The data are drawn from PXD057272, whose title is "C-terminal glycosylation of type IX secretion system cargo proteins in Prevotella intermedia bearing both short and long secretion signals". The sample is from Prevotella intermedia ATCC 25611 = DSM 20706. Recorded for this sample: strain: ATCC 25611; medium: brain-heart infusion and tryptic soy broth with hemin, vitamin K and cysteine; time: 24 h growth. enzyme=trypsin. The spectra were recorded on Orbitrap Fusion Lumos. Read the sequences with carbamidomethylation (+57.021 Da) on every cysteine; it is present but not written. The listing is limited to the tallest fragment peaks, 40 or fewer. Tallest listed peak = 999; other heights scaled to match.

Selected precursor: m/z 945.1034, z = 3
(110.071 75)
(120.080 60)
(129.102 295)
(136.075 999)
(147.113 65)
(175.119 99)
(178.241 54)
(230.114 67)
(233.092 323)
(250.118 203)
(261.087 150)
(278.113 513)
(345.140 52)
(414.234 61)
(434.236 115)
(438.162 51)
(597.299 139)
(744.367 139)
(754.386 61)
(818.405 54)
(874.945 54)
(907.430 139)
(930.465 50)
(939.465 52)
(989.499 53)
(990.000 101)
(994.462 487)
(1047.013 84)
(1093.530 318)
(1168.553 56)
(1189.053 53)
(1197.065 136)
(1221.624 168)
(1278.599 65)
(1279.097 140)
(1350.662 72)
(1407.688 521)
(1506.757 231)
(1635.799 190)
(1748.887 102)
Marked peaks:
- y1 +R, 175.119
- y4 +SAT, 434.236
- y5 +Y, 597.299
- y6 +F, 744.367
- y7 +Y, 907.430
- y8 +S, 994.462
- y9 +V, 1093.530
- y10 +K, 1221.624
- y11 +E, 1350.662
- y12 +G, 1407.688
- y13 +V, 1506.757
- y14 +E, 1635.799
- y14++, 818.405
- y15 +L, 1748.887
- y15++, 874.945
- y17++ +TQ, 989.499
- y18++ +D, 1047.013
- y20++ +NE, 1168.553
- y21++ +G, 1197.065
- y22++ +Y, 1278.599
- b2 +YN, 278.113
- y16-NH3++, 930.465
- b2-NH3, 261.087
- a2, 250.118
- internal TQ, 230.114
- internal DTQ, 345.140
- internal VGEK, 414.234
- imm. F, 120.080
- imm. Y, 136.075
- y17++ iso1, 990.000
- y22++ iso1, 1279.097
What it could be:
#1 YNYGNEDTQLEVGEKVSYFYSATR (prob. 0.99)
Modifications: none; Formula: C126H181N31O44; Share of listed intensity explained: 85%; Backbone bonds with an ion: 18 of 23; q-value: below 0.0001; Neutral mass: 2832.288 Da